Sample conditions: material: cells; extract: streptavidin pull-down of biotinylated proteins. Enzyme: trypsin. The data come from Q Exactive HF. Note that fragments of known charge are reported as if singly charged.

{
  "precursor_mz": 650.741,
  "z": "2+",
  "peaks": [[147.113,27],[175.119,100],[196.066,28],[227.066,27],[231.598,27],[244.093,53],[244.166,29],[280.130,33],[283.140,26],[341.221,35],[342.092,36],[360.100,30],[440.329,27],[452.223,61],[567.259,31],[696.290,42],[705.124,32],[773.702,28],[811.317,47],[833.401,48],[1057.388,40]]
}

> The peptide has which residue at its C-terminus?
It is arginine (R).

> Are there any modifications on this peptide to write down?
No modification to report.

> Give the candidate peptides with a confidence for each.
DQDMDEDYNR, probability 0.99

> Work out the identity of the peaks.
175.119: y1, 452.223: y3, 567.259: y4, 696.290: y5, 811.317: y6, 1057.388: y8, 244.093: b2, 227.066: b2-17, 342.092: b3-17

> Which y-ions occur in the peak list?
y1, y3, y4, y5, y6 and y8.